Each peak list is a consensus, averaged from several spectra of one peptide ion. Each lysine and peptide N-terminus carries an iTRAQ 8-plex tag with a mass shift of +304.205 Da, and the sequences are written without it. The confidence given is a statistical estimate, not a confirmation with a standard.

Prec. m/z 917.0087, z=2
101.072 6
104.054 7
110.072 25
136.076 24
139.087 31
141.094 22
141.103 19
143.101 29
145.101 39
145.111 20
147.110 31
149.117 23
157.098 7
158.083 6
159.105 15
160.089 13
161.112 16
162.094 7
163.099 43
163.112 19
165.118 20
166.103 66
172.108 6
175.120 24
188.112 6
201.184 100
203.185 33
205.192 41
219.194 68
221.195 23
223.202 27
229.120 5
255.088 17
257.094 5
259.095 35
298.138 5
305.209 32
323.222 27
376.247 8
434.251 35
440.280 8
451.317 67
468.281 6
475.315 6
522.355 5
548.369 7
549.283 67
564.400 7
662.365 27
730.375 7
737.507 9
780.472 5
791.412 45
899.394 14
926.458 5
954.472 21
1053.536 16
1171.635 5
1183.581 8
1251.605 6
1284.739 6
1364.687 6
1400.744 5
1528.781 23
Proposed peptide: EDIEYVESIK 99%
PTMs: only the fixed ones
Matched intensity: 28%
Backbone bonds with an ion: 8 of 9
From protein: Glutamine--tRNA ligase (glnS, P00962)
Protein's organism: Escherichia coli
Order not shown by the fragments: E7-S8
Fragment annotation:
101.072 6 unknown
104.054 7 unknown
110.072 25 unknown
136.076 24 immonium Y
139.087 31 unknown
141.094 22 unknown
141.103 19 unknown
143.101 29 unknown
145.101 39 unknown
145.111 20 unknown
147.110 31 unknown
149.117 23 unknown
157.098 7 unknown
158.083 6 unknown
159.105 15 unknown
160.089 13 unknown
161.112 16 unknown
162.094 7 unknown
163.099 43 unknown
163.112 19 unknown
165.118 20 unknown
166.103 66 unknown
172.108 6 unknown
175.120 24 unknown
188.112 6 unknown
201.184 100 unknown
203.185 33 unknown
205.192 41 unknown
219.194 68 unknown
221.195 23 unknown
223.202 27 unknown
229.120 5 unknown
255.088 17 unknown
257.094 5 unknown
259.095 35 unknown
298.138 5 unknown
305.209 32 intact tag
323.222 27 unknown
376.247 8 unknown
434.251 35 b1
440.280 8 y5++
451.317 67 y1
468.281 6 unknown
475.315 6 unknown
522.355 5 unknown
548.369 7 unknown
549.283 67 b2
564.400 7 y2
662.365 27 b3
730.375 7 unknown
737.507 9 unknown
780.472 5 y4
791.412 45 b4
899.394 14 unknown
926.458 5 unknown
954.472 21 b5
1053.536 16 b6
1171.635 5 y7
1183.581 8 unknown
1251.605 6 b8-H2O
1284.739 6 y8
1364.687 6 b9-H2O
1400.744 5 unknown
1528.781 23 unknown

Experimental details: Source organism: Escherichia coli. The peptide ions were fragmented by HCD.